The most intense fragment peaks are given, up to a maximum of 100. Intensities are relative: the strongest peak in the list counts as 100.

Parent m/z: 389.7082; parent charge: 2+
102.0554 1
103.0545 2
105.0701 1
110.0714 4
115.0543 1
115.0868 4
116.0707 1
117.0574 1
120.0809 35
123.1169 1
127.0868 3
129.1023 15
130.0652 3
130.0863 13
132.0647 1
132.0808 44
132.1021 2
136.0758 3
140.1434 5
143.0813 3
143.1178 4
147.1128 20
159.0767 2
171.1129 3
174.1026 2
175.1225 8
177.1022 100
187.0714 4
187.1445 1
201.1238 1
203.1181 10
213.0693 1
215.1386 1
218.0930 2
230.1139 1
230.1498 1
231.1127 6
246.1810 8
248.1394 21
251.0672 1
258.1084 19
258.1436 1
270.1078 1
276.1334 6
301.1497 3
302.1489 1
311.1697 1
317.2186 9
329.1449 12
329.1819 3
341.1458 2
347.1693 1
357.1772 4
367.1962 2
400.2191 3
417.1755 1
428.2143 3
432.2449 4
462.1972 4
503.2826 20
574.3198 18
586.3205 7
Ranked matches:
  [Carbamidomethyl]-FAADAVK (prob. 90%)
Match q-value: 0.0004
Observed mass: 777.402 Da
Peaks accounted for: 177.1022 -> a1, 120.0809 -> imm. F, 248.1394 -> a2, 147.1128 -> y1, 503.2826 -> y5, 258.1084 -> internal AAD, 574.3198 -> y6, 129.1023 -> y1-H2O, 130.0863 -> y1-NH3, 329.1449 -> internal AADA, 317.2186 -> y3, 246.1810 -> y2, 276.1334 -> b2, 432.2449 -> y4, 143.1178 -> internal AV-CO, 357.1772 -> internal ADAV, 187.0714 -> internal AD, 115.0868 -> internal AA-CO, 462.1972 -> b4, 171.1129 -> internal AV, 143.0813 -> internal AA, 159.0767 -> internal AD-CO, 347.1693 -> b3

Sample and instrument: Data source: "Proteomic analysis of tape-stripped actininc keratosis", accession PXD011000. Sample from Homo sapiens. The study evaluates tape stripping of the stratum corneum as a non-invasive way to profile the skin proteome in actinic keratosis. Tape strips from lesional and normal skin of five patients were analysed by label-free LC-MS/MS, each in two technical replicate injections. Experimental condition: material: skin stratum corneum (tape strip); clinical group: actinic keratosis lesion. Cleavage enzyme: trypsin. Instrument: Q Exactive, HCD.